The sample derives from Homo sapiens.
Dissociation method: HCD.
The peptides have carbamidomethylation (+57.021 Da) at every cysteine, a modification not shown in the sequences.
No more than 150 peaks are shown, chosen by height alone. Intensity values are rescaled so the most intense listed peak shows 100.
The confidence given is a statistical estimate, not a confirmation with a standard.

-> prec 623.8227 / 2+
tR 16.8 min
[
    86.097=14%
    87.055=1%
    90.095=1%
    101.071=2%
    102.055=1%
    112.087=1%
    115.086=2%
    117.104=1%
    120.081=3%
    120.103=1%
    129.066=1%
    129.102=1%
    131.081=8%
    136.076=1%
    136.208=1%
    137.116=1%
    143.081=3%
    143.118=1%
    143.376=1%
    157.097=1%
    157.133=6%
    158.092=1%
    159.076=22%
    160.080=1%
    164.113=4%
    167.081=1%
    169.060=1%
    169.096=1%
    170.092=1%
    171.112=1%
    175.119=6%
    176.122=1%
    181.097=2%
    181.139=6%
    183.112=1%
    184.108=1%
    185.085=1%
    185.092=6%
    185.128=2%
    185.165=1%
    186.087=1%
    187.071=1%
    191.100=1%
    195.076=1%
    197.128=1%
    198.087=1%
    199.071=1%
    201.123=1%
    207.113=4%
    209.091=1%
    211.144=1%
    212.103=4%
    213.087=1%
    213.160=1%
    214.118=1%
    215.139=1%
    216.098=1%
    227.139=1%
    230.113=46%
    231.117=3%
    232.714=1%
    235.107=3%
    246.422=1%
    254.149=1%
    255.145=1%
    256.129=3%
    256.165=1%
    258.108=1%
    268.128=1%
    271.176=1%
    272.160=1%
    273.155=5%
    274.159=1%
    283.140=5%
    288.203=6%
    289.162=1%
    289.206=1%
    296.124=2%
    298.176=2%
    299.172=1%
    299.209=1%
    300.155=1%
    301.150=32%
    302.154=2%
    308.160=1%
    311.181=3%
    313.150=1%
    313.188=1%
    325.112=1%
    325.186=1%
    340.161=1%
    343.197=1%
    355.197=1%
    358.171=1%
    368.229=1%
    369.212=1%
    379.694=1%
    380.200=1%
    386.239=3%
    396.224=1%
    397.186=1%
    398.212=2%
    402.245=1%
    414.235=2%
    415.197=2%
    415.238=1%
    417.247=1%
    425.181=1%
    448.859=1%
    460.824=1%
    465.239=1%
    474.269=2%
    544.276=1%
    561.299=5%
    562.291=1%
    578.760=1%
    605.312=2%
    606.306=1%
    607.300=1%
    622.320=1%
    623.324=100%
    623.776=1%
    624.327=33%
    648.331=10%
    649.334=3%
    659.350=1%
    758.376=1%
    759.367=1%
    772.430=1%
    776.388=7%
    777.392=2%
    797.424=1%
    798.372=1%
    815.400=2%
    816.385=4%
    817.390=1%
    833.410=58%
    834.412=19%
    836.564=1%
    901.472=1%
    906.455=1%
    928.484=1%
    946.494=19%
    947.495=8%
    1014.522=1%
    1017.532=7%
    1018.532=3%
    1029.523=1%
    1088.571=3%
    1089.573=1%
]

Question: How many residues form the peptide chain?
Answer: A total of 13 residues.

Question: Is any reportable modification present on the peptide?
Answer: Nope.

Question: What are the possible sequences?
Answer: SAAAIGQSSGELR [0.99]

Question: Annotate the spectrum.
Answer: y8 at 833.410 | b3 at 230.113 | b4 at 301.150 | b2 at 159.076 | y8 M+1 at 834.412 | y9 at 946.494 | imm. L/I at 86.097 | y6 at 648.331 | a2 at 131.081 | y9 M+1 at 947.495 | y7 at 776.388 | y10 at 1017.532 | y2 at 288.203 | y1 at 175.119 | internal AI-CO at 157.133 | a4 at 273.155 | y5 at 561.299 | b4-H2O at 283.140 | b3-H2O at 212.103 | y8-NH3 at 816.385 | a5 at 386.239 | internal AA at 143.081 | b3 M+1 at 231.117 | y11 at 1088.571 | y10 M+1 at 1018.532 | y6 M+1 at 649.334 | b4 M+1 at 302.154 | imm. Q at 101.071 | y4 at 474.269 | internal AI at 185.128 | b5 at 414.235 | internal AA-CO at 115.086 | y7 M+1 at 777.392 | y8-H2O at 815.400 | internal IGQ at 299.172 | y7-NH3 at 759.367 | internal AAA at 214.118 | y2-NH3 at 271.176 | b5-H2O at 396.224 | internal AAI at 256.165 | y11 M+1 at 1089.573 | internal QS at 216.098 | y1-NH3 at 158.092 | y7-H2O at 758.376 | internal GQ at 186.087 | y3 at 417.247 | y8-NH3 M+1 at 817.390 | internal IG at 171.112 | imm. R-NH3 at 112.087 | internal GEL at 300.155 | y7-H2O++ at 379.694 | y9-H2O at 928.484 | y1 M+1 at 176.122 | internal IG-CO at 143.118 | y5-NH3 at 544.276 | y2 M+1 at 289.206 | imm. E at 102.055 | internal GE-H2O at 169.060 | y9-NH3++ at 465.239 | internal GE at 187.071 | internal QS-H2O at 198.087 | a4 M+1 at 274.159 | internal AAIG at 313.188 | b2 M+1 at 160.080

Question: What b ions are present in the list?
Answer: b2, b3, b4 and b5.